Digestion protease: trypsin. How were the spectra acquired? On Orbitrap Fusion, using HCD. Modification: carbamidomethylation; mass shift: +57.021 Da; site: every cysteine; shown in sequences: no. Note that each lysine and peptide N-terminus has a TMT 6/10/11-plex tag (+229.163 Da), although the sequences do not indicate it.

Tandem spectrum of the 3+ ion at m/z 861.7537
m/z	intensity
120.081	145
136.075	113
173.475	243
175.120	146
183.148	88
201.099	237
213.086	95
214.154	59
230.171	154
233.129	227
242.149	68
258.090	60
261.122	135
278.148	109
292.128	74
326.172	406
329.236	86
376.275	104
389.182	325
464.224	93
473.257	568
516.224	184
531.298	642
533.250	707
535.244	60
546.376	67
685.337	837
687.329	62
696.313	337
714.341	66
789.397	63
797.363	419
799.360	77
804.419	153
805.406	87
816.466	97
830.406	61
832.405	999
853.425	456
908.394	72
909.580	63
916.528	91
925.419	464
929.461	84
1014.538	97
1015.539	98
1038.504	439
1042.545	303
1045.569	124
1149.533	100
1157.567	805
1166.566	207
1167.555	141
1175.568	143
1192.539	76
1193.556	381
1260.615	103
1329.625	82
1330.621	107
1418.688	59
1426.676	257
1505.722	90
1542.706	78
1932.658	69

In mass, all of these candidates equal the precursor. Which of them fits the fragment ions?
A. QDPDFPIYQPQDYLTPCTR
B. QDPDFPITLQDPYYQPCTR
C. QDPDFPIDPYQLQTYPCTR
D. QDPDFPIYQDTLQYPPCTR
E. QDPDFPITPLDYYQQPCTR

C - QDPDFPIDPYQLQTYPCTR.

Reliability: 0.99
Peak annotations: imm. F 120.081, imm. Y 136.075, y1 175.120, internal-DP 213.086, internal-QL-CO 214.154, whole tag 230.171, internal-PY-CO 233.129, internal-QL 242.149, internal-PC 258.090, internal-PY 261.122, internal-YQ 292.128, internal-PID 326.172, internal-PYQ 389.182, b2 473.257, y4-NH3 516.224, y4 533.250, b4 685.337, y5 696.313, y6 797.363, b5 832.405, y7-NH3 908.394, y7 925.419, b6 929.461, y8 1038.504, b7 1042.545, y9-NH3 1149.533, b8 1157.567, y9 1166.566, y10 1329.625, y10 isotope 1330.621, y11 1426.676